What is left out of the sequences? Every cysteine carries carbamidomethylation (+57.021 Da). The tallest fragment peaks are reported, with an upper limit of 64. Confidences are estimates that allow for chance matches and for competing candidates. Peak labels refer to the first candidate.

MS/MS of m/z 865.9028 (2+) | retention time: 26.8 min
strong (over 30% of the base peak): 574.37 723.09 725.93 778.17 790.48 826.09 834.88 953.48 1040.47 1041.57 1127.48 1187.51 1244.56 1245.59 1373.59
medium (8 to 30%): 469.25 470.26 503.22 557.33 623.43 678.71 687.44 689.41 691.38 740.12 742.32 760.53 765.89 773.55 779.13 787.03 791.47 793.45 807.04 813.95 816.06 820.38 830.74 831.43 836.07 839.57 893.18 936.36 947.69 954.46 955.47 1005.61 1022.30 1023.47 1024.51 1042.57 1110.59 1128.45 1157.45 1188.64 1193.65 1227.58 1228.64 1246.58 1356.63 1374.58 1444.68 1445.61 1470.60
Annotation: b5-H2O (469.25) | y4 (503.22) | y5-NH3 (557.33) | y5 (574.37) | y12²⁺ (687.44) | y6 (689.41) | b7 (691.38) | y13²⁺ (723.09) | y14²⁺ (787.03) | y7 (790.48) | y7 13C (791.47) | y8 (953.48) | y8 13C (954.46) | b10-H2O (1024.51) | y9 (1040.47) | y9 13C (1041.57) | b11 (1157.45) | y10 (1187.51) | y10 13C (1188.64) | y11-NH3 (1227.58) | b12 (1228.64) | y11 (1244.56) | y11 13C (1245.59) | y12-NH3 (1356.63) | y12 (1373.59) | y12 13C (1374.58) | y13 (1444.68) | y13 13C (1445.61) | b14 (1470.60)
Top candidate: TGQAEGFSYTDANKNK, 99%
Modifications: none
Chemical formula: C73H111N21O28
Share of listed intensity explained: 56%
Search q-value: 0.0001
Measured neutral mass: 1729.791 Da

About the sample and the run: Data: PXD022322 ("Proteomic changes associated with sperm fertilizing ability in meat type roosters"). The sample was sourced from Gallus gallus. Experimental condition: material: spermatozoa. Proteolysis: trypsin. Analysis was carried out on LTQ Orbitrap Velos. Fragment tolerance: 0.5 m/z.